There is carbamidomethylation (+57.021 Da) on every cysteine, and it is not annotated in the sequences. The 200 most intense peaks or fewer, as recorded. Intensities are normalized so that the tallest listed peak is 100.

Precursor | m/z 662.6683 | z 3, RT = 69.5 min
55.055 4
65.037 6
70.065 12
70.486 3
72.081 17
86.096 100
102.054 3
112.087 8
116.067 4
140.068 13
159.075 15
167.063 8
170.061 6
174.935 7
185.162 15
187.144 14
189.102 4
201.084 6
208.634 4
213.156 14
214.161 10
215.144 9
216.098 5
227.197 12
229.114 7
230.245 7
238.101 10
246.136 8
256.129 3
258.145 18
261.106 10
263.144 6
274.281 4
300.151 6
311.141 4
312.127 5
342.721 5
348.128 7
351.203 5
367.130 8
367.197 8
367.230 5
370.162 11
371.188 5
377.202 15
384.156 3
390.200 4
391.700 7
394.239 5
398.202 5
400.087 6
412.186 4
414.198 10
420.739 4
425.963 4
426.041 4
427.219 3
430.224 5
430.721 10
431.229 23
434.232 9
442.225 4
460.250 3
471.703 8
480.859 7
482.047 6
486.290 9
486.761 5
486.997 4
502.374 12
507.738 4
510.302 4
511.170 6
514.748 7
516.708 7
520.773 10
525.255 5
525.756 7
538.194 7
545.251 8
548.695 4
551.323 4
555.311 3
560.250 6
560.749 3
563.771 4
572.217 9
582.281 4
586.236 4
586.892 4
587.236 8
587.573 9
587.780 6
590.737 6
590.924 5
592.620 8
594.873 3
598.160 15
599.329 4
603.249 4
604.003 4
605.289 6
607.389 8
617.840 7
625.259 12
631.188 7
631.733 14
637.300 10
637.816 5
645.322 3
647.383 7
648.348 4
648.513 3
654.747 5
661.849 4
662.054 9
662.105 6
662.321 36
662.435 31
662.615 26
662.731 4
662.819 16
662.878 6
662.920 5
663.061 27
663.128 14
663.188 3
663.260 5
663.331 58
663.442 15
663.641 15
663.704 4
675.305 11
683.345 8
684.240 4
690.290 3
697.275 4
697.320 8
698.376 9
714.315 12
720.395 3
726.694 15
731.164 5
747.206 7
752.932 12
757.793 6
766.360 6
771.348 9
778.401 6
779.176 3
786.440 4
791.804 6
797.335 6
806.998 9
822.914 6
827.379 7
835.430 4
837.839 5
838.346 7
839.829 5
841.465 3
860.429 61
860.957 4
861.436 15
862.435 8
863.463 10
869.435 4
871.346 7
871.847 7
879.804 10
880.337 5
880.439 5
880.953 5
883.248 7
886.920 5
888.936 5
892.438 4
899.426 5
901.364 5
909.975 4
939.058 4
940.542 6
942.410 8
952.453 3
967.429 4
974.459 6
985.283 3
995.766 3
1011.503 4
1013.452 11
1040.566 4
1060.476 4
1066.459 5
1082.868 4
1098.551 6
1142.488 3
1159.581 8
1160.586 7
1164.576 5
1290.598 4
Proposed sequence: AENAADAAIDALPDTVATEK (0.90)
Chemical formula: C83H136N22O34 | Bond coverage: 8 of 19 | Taxon: Haloferax mediterranei
Interpreted peaks:
70.065	imm(P)
72.081	imm(V)
86.096	imm(L/I)
102.054	imm(E)
189.102	y3^2+
201.084	b2
258.145	y2-H2O
377.202	y3
427.219	int. LPDT
430.224	y4-H2O
430.721	y8^2+
625.259	b7-H2O
648.348	y6
697.275	b8-NH3
714.315	b8
827.379	b9
860.429	y8
861.436	y8 13C
862.435	y8 13C2
942.410	b10
1013.452	b11
1159.581	y11
1160.586	y11 13C

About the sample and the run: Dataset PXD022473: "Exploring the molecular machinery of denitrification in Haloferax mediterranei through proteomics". Species of origin: Haloferax mediterranei ATCC 33500. The sample: strain: R-4 (ATCC 33500); material: membrane fraction (detergent micelles); genotype: wild type; treatment: anaerobic with 50 mM nitrate (denitrifying); time: 6 days anaerobic incubation; medium: 20% salt water with 0.5% yeast extract; extract: Triton X-100 solubilised membrane proteins; method: reversed-phase peptide LC, positive ESI QTOF, Auto MS/MS. Protease for the digest: trypsin. Fragmentation used: CID.